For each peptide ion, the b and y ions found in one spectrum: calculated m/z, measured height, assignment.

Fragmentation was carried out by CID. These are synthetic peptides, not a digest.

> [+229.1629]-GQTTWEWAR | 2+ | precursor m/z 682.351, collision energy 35
(246.1561 2%) y2
(287.1917 5%) b1
(415.2502 18%) b2
(432.2354 56%) y3
(516.2979 9%) b3
(561.2780 5%) y4
(617.3456 19%) b4
(747.3573 9%) y5
(803.4249 20%) b5
(848.4050 10%) y6
(932.4675 100%) b6
(949.4526 15%) y7
(1077.5112 7%) y8
(1118.5469 20%) b7
(1189.5840 23%) b8

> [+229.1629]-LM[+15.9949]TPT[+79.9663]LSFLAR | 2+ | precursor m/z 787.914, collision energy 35
(343.2543 3%) b1
(359.2401 3%) y3
(490.2897 2%) b2
(506.3085 5%) y4
(591.3373 5%) b3
(593.3406 8%) y5
(616.7909 1%) y10^2+
(688.3901 1%) b4
(706.4246 100%) y6
(869.4041 2%) b5
(887.4387 3%) y7
(982.4882 1%) b6
(984.4914 3%) y8
(1085.5391 1%) y9
(1232.5745 2%) y10
(1400.7098 2%) b10

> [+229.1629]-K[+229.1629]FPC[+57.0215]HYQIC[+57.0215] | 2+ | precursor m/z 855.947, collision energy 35
(292.1326 2%) y2
(496.2936 3%) b4^2+
(564.8231 29%) b5^2+
(583.2545 2%) y4
(587.4281 14%) b1
(646.3547 37%) b6^2+
(710.3840 100%) b7^2+
(720.3134 6%) y5
(734.4965 17%) b2
(766.9260 66%) b8^2+
(831.5493 5%) b3
(880.3440 1%) y6
(977.3968 10%) y7
(991.5800 5%) b4
(1124.4652 7%) y8
(1128.6388 9%) b5
(1291.7021 6%) b6
(1419.7607 1%) b7

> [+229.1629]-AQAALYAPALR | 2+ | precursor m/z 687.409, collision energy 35
(288.2030 2%) y2
(301.2073 26%) b1
(359.2401 1%) y3
(429.2659 35%) b2
(456.2929 24%) y4
(473.2794 2%) y9^2+
(500.3030 35%) b3
(527.3300 20%) y5
(571.3401 100%) b4
(690.3933 1%) y6
(803.4774 32%) y7
(847.4875 62%) b6
(874.5145 45%) y8
(918.5247 95%) b7
(945.5516 43%) y9
(1073.6102 44%) y10
(1086.6145 15%) b9
(1199.6986 14%) b10

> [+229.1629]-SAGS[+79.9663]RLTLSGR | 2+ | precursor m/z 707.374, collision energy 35
(232.1404 18%) y2
(267.1557 3%) y5^2+
(317.2022 29%) b1
(319.1725 35%) y3
(323.6978 3%) y6^2+
(388.2393 22%) b2
(401.7483 5%) y7^2+
(432.2565 54%) y4
(441.2258 1%) b6^2+
(445.2608 32%) b3
(485.2475 4%) y8^2+
(491.7497 8%) b7^2+
(513.7582 7%) y9^2+
(533.3042 63%) y5
(548.2917 6%) b8^2+
(549.2768 12%) y10^2+
(591.8077 10%) b9^2+
(612.2592 19%) b4
(620.3184 35%) b10^2+
(646.3882 100%) y6
(768.3603 20%) b5
(802.4894 75%) y7
(881.4443 37%) b6
(969.4877 16%) y8
(982.4920 50%) b7
(1026.5092 22%) y9
(1095.5760 27%) b8
(1097.5463 26%) y10
(1182.6082 3%) b9
(1239.6296 23%) b10

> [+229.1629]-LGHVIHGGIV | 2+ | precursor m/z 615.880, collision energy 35
(343.2543 1%) b1
(345.2133 6%) y4
(375.2472 1%) b5^2+
(443.7767 17%) b6^2+
(444.7561 6%) y9^2+
(472.2874 13%) b7^2+
(482.2722 16%) y5
(500.7981 55%) b8^2+
(537.3347 6%) b3
(557.3401 100%) b9^2+
(595.3562 6%) y6
(636.4031 13%) b4
(749.4871 31%) b5
(886.5460 10%) b6
(888.5050 2%) y9

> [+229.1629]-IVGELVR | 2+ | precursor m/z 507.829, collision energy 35
(175.1190 35%) y1
(274.1874 2%) y2
(343.2543 34%) b1
(387.2714 74%) y3
(442.3227 18%) b2
(516.3140 2%) y4
(573.3355 20%) y5
(628.3867 100%) b4
(672.4039 60%) y6
(741.4708 78%) b5
(840.5392 64%) b6

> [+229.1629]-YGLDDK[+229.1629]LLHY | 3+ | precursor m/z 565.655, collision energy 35
(319.1401 11%) y2
(432.2242 2%) y3
(451.7867 3%) y5^2+
(509.3002 4%) y6^2+
(575.8290 8%) b6^2+
(632.3711 16%) b7^2+
(678.3660 5%) b4
(688.9131 100%) b8^2+
(757.4426 1%) b9^2+
(793.3929 4%) b5